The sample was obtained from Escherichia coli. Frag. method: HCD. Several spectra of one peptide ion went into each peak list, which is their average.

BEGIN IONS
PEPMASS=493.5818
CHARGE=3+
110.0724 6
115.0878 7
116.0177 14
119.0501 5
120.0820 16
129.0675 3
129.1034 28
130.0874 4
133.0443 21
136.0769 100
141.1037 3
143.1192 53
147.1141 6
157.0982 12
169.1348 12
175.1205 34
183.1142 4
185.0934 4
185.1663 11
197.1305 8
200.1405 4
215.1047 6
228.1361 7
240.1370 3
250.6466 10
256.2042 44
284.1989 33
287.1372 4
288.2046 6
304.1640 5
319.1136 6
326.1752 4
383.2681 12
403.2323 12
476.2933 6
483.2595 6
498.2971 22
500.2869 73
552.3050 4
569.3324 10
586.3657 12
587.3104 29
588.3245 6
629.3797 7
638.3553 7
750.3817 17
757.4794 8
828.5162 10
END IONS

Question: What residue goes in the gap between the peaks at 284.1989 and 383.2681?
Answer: The gap comes to 99.0692. The residue that fits is valine (V), residue mass 99.0684.

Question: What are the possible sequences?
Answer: (cam)-LLVDAC(cam)YSPVER, probability 99%

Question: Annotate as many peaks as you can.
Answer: {"175.12": "y1", "304.16": "y2", "403.23": "y3", "500.29": "y4", "250.65": "y4(2+)", "750.38": "y6", "284.20": "b2", "383.27": "b3", "498.30": "b4", "569.33": "b5", "287.14": "y2-17", "483.26": "y4-17", "143.12": "a1", "256.20": "a2", "157.10": "internal-SP-28", "169.13": "internal-PV-28", "185.09": "internal-SP", "197.13": "internal-PV", "215.10": "internal-VD", "326.18": "internal-PVE", "133.04": "immonium C(cam)", "136.08": "immonium Y"}

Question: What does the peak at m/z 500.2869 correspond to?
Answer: The ion observed at m/z 500.2869 is y4. It represents the last 4 residues (PVER), charge 1+.